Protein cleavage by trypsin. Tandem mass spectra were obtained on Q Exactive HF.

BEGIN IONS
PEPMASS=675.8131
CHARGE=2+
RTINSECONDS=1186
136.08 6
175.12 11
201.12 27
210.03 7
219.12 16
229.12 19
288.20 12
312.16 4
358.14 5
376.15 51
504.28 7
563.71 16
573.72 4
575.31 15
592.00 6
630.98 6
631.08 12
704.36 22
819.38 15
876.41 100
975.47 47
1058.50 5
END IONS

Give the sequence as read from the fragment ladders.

From precursor m/z 675.8131 and charge 2+, the neutral mass comes to 1349.612 Da.

y-ion series, C-terminus onward, starting at 19.018 (water plus a proton):
y1 175.12: +156.10 = R
y2 288.20: +113.08 = L/I
y4 504.28: +216.08 = a mass that would fit D + T, or E + S
y5 575.31: +71.03 = A
y6 704.36: +129.05 = E
y7 819.38: +115.02 = D
y8 876.41: +57.03 = G
y9 975.47: +99.06 = V
From the final y ion to the full peptide (MH+): 375.15 = residues not identified by this step

Stepping through the b ions from the N-terminus, beginning from a proton (1.007):
b2 229.12: +228.11 = a mass that would fit D + L/I, or E + V, or M + P
b3 376.15: +147.03 = M(+15.99)

That gives {228.11}M[Oxidation]VGDEA{216.08}LR; these steps do not settle the rest. Leu and Ile weigh the same, so both are written L.

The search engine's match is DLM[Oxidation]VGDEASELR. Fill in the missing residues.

Gap 228.11 -> DL (228.111)
Gap 216.08 -> SE (216.075)
The whole peptide comes to 1349.613 Da, against 1349.612 measured.

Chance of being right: 0.99
Identified fragments: y1+ (175.12), a2+ (201.12), b2+ (229.12), y2+ (288.20), b3-CH4SO+ (312.16), b3-H2O+ (358.14), b3+ (376.15), y4+ (504.28), y5+ (575.31), y6+ (704.36), y7+ (819.38), y8+ (876.41), y9+ (975.47)